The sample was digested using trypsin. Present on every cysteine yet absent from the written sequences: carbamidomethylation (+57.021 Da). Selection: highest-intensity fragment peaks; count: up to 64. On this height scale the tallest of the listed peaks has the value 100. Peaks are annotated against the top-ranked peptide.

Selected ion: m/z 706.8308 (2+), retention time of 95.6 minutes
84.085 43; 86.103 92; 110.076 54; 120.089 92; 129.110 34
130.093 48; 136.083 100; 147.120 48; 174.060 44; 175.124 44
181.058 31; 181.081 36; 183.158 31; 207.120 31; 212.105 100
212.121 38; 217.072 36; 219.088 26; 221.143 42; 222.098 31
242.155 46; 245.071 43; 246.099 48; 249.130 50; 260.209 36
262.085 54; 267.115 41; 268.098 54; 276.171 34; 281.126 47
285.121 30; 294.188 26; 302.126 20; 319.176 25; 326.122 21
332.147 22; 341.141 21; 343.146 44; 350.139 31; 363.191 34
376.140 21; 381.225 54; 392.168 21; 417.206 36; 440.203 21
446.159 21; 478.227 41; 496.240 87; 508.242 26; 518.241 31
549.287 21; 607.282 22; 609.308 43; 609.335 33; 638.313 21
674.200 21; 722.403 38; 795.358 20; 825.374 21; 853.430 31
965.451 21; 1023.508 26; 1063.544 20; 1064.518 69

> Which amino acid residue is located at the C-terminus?
Residue: lysine (K).

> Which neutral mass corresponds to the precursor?
M = (m/z − 1.00728) × 2 = 1411.647 Da.

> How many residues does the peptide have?
Residue count: 12.

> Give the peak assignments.
262.09	b2
276.17	y2-H2O
285.12	b3-CH4SO
294.19	y2
363.19	y3-H2O
381.23	y3
446.16	b4
478.23	y4-H2O
496.24	y4
609.34	y5
722.40	y6
853.43	y7
1064.52	y9

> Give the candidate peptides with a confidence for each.
#1 M(ox)NSPNMLLDSFK (prob. 98%)

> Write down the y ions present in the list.
y2, y3, y4, y5, y6, y7 and y9.

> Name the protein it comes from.
Uncharacterized protein (HGK51_03690, A0ABD7CC01, Helicobacter pylori), residues 1 to 12; it is shared, with other genes numbering 3.

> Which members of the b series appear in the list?
b2 and b4.

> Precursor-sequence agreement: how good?
The theoretical value, m/z 706.8311, yields a relative error of -0.4 ppm.